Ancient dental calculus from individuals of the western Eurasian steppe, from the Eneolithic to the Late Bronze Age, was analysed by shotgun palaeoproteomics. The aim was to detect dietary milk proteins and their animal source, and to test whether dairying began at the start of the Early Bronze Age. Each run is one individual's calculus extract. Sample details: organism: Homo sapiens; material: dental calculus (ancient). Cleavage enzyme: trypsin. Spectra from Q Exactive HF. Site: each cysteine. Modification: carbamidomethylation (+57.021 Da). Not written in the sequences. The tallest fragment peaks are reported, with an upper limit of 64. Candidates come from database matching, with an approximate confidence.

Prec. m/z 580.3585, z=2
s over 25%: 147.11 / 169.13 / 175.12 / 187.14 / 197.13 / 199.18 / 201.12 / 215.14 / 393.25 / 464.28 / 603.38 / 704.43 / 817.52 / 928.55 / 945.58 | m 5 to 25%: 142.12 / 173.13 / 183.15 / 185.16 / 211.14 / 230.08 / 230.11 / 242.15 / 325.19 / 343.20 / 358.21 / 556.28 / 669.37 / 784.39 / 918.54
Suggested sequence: LTQLTPIFVK
Match probability: 99%
PTMs: none; Molecular formula: C56H94N12O14; Calculated mass: 1158.7012 Da; Mass error: +1.0 ppm; Matched intensity: 70%; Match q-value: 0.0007; Precursor neutral mass: 1158.702 Da
What each peak is: y(5)+ = 603.38, y(7)+ = 817.52, y(6)+ = 704.43, a(2)+ = 187.14, b(2)+ = 215.14, y(8)+ = 945.58, y(1)+ = 147.11, y(8)-H2O++ = 464.28, b(2)-H2O+ = 197.13, y(3)+ = 393.25, y(8)-NH3+ = 928.55, b(3)-H2O+ = 325.19, int(PIF) = 358.21, int(TQ) = 230.11, b(3)+ = 343.20, int(QL) = 242.15, int(PI) = 211.14, int(PI-CO) = 183.15